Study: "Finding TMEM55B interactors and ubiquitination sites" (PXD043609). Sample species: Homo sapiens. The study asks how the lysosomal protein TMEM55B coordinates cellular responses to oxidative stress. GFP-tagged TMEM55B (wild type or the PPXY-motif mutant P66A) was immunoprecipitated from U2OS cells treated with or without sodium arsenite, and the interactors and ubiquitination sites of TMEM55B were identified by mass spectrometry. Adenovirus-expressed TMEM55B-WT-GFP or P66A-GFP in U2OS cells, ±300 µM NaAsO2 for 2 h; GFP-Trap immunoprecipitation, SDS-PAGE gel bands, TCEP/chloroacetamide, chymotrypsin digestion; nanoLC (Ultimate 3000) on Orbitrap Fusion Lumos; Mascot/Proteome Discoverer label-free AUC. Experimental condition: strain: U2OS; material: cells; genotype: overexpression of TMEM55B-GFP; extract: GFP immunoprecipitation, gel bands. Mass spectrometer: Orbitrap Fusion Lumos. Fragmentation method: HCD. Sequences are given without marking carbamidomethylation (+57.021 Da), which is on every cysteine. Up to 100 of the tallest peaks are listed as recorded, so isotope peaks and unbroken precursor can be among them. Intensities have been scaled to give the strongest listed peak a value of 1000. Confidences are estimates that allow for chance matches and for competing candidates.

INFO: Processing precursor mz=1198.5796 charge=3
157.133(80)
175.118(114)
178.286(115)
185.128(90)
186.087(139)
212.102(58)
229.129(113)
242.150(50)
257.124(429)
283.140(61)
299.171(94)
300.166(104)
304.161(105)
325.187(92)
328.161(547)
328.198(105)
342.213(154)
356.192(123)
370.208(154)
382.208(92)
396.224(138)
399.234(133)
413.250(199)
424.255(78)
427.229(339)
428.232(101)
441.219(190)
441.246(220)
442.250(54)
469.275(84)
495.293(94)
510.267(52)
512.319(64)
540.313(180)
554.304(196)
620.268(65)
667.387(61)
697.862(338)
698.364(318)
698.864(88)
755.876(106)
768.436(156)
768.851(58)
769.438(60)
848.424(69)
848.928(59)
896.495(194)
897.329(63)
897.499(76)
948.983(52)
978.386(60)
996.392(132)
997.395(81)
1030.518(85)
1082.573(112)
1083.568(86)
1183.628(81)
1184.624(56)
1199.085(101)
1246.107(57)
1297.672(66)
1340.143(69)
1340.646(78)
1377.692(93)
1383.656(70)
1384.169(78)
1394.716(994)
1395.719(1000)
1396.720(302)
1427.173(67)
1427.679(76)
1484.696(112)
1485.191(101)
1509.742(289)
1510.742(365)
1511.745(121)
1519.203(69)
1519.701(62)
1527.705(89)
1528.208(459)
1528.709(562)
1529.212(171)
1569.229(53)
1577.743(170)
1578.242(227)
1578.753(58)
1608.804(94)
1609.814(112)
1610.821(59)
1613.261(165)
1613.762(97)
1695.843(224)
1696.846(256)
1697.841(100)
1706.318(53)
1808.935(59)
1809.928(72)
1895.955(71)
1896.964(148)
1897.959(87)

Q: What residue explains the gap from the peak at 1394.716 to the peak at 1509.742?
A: Measured gap 115.026 versus residue mass 115.027: a match to aspartate (D).

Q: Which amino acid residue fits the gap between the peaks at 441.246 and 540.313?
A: For a gap of 99.067, the match is valine (V), with residue mass 99.068.

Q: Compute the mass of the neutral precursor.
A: Take the m/z, subtract 1.00728, multiply what remains by 3, and you get 3592.717 Da.

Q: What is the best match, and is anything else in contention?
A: IAGGAAVSDSSSTSMNVYSLSVDPNTWQTLLHER, probability 99%

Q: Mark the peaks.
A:
ion	m/z
a2	157.133
y1	175.118
b2	185.128
int. AGG	186.087
b3	242.150
int. AGGA	257.124
b4	299.171
y2	304.161
a5	342.213
b5	370.208
a6	413.250
y3	441.219
b6	441.246
b6 iso1	442.250
a7	512.319
b7	540.313
y4	554.304
y5	667.387
y11^2	697.862
y11^2 iso1	698.364
y11^2 iso2	698.864
y6	768.436
y6 iso1	769.438
y14^2	848.424
y14^2 iso1	848.928
y7	896.495
y7 iso1	897.499
y8	1082.573
y8 iso1	1083.568
y9	1183.628
y9 iso1	1184.624
y10	1297.672
y11-NH3	1377.692
y11	1394.716
y11 iso1	1395.719
y11 iso2	1396.720
y12	1509.742
y12 iso1	1510.742
y12 iso2	1511.745
y27-NH3^2	1519.203
y27-NH3^2 iso1	1519.701
y27^2	1527.705
y13	1608.804
y13 iso1	1609.814
y13 iso2	1610.821
y14	1695.843
y14 iso1	1696.846
y14 iso2	1697.841
y15	1808.935
y15 iso1	1809.928
y16	1895.955
y16 iso1	1896.964
y16 iso2	1897.959

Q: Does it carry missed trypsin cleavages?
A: It has none.

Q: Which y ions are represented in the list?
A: y1, y2, y3, y4, y5, y6, y7, y8, y9, y10, y11, y12, y13, y14, y15, y16 and y27.

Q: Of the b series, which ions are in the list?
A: b2, b3, b4, b5, b6 and b7.

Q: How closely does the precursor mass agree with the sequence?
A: Theory gives m/z 1198.5774; the error is then +1.8 ppm.